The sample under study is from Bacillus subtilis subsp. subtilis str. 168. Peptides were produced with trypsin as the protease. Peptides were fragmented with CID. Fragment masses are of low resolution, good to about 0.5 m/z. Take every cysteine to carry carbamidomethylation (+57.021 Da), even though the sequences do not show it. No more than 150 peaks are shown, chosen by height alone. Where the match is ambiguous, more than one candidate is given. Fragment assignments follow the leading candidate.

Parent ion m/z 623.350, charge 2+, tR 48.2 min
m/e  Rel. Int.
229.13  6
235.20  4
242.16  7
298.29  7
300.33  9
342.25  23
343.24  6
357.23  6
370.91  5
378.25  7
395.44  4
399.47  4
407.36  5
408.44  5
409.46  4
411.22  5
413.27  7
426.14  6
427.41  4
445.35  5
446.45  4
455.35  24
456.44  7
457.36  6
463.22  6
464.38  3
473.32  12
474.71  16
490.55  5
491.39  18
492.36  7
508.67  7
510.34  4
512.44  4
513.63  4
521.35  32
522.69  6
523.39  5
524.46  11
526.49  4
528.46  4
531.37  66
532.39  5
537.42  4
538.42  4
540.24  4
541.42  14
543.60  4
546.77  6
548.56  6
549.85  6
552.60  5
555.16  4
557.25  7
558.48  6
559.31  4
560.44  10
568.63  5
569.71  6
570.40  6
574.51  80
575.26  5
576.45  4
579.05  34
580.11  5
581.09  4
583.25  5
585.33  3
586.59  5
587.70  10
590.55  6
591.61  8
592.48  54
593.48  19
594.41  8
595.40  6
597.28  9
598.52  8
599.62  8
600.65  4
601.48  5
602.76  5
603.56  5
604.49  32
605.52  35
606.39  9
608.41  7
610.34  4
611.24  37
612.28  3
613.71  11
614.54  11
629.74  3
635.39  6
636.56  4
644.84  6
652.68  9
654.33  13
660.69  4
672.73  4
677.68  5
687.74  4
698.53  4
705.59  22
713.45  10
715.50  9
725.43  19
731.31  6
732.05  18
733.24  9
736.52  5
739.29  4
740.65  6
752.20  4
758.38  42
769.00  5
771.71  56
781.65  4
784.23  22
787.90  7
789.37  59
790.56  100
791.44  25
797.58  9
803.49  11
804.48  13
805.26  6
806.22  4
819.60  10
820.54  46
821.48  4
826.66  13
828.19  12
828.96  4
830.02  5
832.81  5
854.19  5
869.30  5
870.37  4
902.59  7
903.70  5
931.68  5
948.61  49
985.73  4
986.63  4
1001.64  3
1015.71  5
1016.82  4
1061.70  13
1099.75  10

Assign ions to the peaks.
- 298.29: b3
- 407.36: y3
- 408.44: b4-18
- 521.35: y4
- 523.39: b5-18
- 524.46: b5-17
- 531.37: y9^2
- 541.42: b5
- 592.48: y5
- 593.48: y5 13C
- 705.59: y6
- 725.43: b7
- 803.49: y7-17
- 820.54: y7
- 948.61: y8
- 986.63: b9
- 1061.70: y9
- 1099.75: b10

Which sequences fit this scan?
ALIQDIANM(+15.99)LK
ID confidence: very strong
Also possible: none in contention

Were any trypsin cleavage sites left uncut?
Zero missed sites.

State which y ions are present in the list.
y3, y4, y5, y6, y7, y8 and y9.